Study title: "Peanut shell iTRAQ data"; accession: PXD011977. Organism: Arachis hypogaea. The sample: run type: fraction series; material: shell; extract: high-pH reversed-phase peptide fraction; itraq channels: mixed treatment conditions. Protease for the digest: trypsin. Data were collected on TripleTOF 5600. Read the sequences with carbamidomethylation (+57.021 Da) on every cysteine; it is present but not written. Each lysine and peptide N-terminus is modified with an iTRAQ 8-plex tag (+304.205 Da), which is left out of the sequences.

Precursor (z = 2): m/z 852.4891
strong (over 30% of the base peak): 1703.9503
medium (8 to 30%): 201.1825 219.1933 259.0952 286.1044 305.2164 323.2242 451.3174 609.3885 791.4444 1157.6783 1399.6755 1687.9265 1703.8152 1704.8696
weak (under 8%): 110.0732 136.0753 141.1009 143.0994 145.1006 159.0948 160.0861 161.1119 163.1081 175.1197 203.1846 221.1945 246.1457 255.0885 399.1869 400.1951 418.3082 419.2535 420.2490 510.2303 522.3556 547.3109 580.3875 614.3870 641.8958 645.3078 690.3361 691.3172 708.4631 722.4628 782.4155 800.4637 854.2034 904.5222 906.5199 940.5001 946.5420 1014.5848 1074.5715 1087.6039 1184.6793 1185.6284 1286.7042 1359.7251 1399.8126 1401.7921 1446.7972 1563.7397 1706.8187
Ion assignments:
| m/z | ion |
|---|---|
| 136.0753 | immonium Y |
| 305.2164 | cleaved tag |
| 419.2535 | b1 |
| 451.3174 | y1 |
| 547.3109 | b2 |
| 614.3870 | y2 |
| 791.4444 | b4 |
| 800.4637 | y3 |
| 904.5222 | b5 |
| 1157.6783 | y6 |
Peptide matches: {"NQPFIWYK": "good, 90%"}
Modified residues: only the fixed ones; Molecular formula: C69[13C]14H122N18[15N]2O18; Calculated monoisotopic mass: 1702.9656 Da; Backbone bonds with an ion: 6 of 7; Observed mass: 1702.964 Da; Order not fixed by the main ion series: P3-F4